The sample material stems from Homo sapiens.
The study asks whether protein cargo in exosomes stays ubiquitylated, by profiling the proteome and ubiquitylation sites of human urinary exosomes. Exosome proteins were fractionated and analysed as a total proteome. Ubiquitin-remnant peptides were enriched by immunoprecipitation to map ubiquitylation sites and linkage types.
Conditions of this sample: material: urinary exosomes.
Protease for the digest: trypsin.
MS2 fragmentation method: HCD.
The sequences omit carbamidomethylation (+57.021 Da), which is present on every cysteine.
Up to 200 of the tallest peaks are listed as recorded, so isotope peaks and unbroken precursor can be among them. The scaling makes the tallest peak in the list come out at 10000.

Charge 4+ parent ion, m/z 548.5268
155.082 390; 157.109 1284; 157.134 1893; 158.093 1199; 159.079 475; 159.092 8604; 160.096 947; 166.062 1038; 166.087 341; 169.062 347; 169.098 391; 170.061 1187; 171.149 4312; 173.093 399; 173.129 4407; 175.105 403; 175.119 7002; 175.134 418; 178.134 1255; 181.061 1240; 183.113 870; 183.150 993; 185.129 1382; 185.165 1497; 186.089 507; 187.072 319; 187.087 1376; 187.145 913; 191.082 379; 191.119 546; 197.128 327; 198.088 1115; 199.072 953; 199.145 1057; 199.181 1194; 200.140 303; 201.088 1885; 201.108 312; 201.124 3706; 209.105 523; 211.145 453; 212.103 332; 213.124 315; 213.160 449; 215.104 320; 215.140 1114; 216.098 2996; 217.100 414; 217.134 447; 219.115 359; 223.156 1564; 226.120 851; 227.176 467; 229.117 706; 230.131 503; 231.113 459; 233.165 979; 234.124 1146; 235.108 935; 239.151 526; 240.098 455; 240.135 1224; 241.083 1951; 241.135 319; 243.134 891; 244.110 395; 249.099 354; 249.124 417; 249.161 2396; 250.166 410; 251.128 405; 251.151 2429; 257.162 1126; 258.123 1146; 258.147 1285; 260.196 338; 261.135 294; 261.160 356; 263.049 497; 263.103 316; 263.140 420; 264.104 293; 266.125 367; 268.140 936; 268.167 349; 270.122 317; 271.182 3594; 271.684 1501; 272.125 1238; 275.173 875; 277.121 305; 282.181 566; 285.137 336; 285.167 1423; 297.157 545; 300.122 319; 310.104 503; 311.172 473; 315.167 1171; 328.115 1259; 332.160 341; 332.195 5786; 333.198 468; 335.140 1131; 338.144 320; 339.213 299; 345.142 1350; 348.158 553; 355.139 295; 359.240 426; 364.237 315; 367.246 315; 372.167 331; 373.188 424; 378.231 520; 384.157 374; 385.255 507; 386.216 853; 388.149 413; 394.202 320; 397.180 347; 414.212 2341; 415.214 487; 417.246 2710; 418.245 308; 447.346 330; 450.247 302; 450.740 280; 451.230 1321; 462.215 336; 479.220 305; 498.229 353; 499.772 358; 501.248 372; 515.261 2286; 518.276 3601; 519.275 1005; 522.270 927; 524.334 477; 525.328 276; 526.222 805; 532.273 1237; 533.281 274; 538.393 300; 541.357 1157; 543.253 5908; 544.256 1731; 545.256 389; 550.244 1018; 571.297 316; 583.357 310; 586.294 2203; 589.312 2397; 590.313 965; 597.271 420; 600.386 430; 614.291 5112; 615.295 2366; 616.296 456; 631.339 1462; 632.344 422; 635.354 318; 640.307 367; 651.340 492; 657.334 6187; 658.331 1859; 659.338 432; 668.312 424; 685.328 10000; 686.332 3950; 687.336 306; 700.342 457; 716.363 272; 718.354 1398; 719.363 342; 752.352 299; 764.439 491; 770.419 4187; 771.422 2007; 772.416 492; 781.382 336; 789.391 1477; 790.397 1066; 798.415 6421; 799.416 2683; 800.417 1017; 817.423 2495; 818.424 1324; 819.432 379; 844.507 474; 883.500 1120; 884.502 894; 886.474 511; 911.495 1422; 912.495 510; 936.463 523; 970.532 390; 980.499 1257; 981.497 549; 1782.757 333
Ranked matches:
1. RQEEAALLSQEFAEAWGQK [99%]
PTMs: none | Monoisotopic mass: 2190.0705 Da | Cleavages seen: 15 of 18 | Organism: Homo sapiens | Measured neutral mass: 2190.078 Da | Order not fixed by the main ion series: R1-Q2, Q10-E11, Q18-K19
Peaks accounted for: 275.173 y2+, 332.195 y3+, 518.276 y4+, 589.312 y5+, 718.354 y6+, 789.391 y7+, 936.463 y8+, 285.167 b2+, 414.212 b3+, 543.253 b4+, 614.291 b5+, 685.328 b6+, 798.415 b7+, 911.495 b8+, 499.772 b9++, 257.162 y2-H2O+, 258.147 y2-NH3+, 315.167 y3-NH3+, 501.248 y4-NH3+, 251.128 y4-NH3++, 700.342 y6-H2O+, 268.140 b2-NH3+, 397.180 b3-NH3+, 526.222 b4-NH3+, 597.271 b5-NH3+, 668.312 b6-NH3+, 781.382 b7-NH3+, 386.216 a3+, 515.261 a4+, 586.294 a5+, 657.334 a6+, 770.419 a7+, 883.500 a8+, 272.125 int EAA, 345.142 int SQE, 348.158 int EFA, 372.167 int WGQ, 159.092 imm(W), 160.096 imm(W) isotope, 333.198 y3+ isotope, 415.214 b3+ isotope, 519.275 y4+ isotope, 544.256 b4+ isotope, 545.256 b4+ 2nd isotope, 590.313 y5+ isotope, 615.295 b5+ isotope, 616.296 b5+ 2nd isotope, 686.332 b6+ isotope, 687.336 b6+ 2nd isotope, 719.363 y6+ isotope, 771.422 a7+ isotope, 790.397 y7+ isotope, 799.416 b7+ isotope, 800.417 b7+ 2nd isotope, 884.502 a8+ isotope, 912.495 b8+ isotope